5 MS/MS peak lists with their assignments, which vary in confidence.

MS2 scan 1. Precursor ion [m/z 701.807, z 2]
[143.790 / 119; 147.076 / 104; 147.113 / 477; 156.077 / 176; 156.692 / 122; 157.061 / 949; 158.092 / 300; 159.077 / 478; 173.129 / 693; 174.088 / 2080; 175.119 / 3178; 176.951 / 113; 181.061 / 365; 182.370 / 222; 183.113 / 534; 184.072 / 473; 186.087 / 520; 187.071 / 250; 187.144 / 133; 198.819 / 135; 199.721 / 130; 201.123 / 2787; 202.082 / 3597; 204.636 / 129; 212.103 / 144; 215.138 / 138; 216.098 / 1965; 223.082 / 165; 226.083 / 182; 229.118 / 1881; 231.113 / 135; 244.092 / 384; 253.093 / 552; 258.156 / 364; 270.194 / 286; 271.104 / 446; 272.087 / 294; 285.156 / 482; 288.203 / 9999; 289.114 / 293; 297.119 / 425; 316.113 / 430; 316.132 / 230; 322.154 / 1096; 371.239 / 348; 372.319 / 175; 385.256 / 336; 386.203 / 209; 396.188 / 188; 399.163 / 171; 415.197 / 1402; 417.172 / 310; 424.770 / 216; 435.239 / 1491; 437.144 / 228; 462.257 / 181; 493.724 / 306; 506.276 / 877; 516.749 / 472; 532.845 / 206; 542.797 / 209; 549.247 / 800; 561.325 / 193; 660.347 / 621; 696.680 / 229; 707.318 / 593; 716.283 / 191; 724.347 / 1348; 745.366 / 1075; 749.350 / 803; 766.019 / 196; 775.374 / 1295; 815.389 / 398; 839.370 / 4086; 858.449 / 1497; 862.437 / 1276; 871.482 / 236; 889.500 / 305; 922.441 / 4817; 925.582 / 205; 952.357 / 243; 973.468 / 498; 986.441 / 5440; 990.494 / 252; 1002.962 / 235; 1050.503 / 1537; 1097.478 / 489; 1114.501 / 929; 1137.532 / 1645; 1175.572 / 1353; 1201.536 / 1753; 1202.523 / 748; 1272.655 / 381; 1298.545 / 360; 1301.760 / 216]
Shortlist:
1) NSSQFDW[Dioxidation]ALM[Oxidation]R, probability 0.90
Explained intensity: 49%; Bonds covered: 9 of 10; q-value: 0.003; Order not fixed by the main ion series: N1-S2
Annotation:
ion	m/z
y1-NH3	158.092
a2	174.088
y1	175.119
b2-H2O	184.072
b2	202.082
y2-CH4SO	258.156
b3-H2O	271.104
b3-NH3	272.087
b3	289.114
y2	322.154
y3-CH4SO	371.239
b4-H2O	399.163
b4	417.172
y3	435.239
y7++	493.724
y4	506.276
y5-CH4SO	660.347
y5-NH3	707.318
y5	724.347
y6-CH4SO	775.374
y6	839.370
y7-CH4SO	922.441
y7	986.441
y8-CH4SO	1050.503
y8-NH3	1097.478
y8	1114.501
y9-CH4SO	1137.532
y9	1201.536

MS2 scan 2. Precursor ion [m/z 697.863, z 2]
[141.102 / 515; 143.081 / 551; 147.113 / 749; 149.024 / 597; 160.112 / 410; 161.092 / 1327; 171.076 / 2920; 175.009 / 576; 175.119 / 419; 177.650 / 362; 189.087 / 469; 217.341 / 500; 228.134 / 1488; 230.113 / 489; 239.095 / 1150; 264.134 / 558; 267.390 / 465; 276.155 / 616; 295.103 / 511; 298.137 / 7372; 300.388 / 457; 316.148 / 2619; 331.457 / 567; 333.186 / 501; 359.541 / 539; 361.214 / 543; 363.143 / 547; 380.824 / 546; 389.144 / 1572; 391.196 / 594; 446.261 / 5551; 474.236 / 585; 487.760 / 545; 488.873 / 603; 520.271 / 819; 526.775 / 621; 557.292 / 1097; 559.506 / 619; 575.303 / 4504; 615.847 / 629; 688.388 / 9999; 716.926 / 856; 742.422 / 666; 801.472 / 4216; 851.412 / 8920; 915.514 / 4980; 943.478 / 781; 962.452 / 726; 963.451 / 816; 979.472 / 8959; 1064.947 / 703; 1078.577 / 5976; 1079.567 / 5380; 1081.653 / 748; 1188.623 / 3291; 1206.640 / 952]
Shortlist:
1) STQYNILEGLEK, probability 0.99
Explained intensity: 47%; Bonds covered: 9 of 11; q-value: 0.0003; Order not fixed by the main ion series: S1-T2, G9-L10
Annotation:
ion	m/z
y1	147.113
a2	161.092
b2-H2O	171.076
b2	189.087
NI internal	228.134
TQ internal	230.113
y2	276.155
YNI internal	391.196
y4	446.261
y5-H2O	557.292
y5	575.303
y6	688.388
y7	801.472
y8	915.514
y9	1078.577
y10-H2O	1188.623
y10	1206.640

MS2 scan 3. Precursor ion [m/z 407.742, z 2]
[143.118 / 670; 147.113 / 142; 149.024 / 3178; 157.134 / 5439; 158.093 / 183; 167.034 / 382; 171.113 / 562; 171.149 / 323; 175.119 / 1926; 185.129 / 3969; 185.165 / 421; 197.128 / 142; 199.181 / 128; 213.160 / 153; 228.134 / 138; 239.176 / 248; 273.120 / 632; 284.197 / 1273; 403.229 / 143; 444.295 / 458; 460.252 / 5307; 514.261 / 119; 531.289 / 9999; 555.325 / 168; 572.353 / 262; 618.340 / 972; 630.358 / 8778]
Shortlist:
1) ALVAGIDR, probability 0.99
Explained intensity: 86%; Bonds covered: 5 of 7; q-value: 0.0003; Order not fixed by the main ion series: A1-L2, I6-D7
Annotation:
ion	m/z
VA-CO internal	143.118
a2	157.134
y1-NH3	158.093
VA internal	171.113
y1	175.119
b2	185.129
LV-CO internal	185.165
LV internal	213.160
VAG internal	228.134
y2-NH3	273.120
b3	284.197
y3	403.229
y4	460.252
y5-NH3	514.261
y5	531.289
y6	630.358

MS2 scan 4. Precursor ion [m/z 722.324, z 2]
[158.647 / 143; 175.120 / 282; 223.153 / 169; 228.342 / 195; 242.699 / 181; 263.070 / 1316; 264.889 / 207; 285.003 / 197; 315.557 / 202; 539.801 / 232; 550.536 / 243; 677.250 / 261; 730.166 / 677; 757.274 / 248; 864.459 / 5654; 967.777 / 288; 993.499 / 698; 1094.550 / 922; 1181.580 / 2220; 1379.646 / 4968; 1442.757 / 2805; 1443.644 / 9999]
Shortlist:
1) M[Oxidation]DSTEPAYSEK[Methyl]R, probability 0.65
2) M[Oxidation]DSTEPAYSE[Methyl]KR, probability 0.20
Annotation (first sequence):
ion	m/z
y1	175.120
b2	263.070
b6	677.250
y7	864.459
y8	993.499
y9	1094.550
y10	1181.580
p	1443.644

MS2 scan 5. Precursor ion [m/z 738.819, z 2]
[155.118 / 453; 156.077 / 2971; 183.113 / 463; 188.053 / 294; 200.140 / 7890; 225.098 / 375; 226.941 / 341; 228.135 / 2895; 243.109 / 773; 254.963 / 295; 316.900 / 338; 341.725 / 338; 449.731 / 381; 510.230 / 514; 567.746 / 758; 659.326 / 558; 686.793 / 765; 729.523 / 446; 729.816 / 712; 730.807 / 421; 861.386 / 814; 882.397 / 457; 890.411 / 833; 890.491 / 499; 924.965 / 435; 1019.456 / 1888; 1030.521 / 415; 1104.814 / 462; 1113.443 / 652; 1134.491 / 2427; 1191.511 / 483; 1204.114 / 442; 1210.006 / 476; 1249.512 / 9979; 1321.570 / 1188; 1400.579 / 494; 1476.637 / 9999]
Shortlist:
1) NIDDGTSDRPYSH, probability 0.99
Explained intensity: 81%; Bonds covered: 7 of 12; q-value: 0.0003; Order not fixed by the main ion series: N1-I2, G5-T6, S7-D8, R9-Y11
Annotation:
ion	m/z
y1	156.077
a2	200.140
y2-H2O	225.098
b2	228.135
y2	243.109
y9++	510.230
y10++	567.746
y5	659.326
p-H2O++	729.816
y7	861.386
y9	1019.456
y10	1134.491
y11	1249.512
b12	1321.570
p	1476.637

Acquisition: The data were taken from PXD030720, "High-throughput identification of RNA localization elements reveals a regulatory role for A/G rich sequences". Species sampled: Mus musculus. Digestion was done with trypsin. Instrument used: Q Exactive HF. Fragment peaks have been charge-reduced to 1+ wherever their charge could be determined.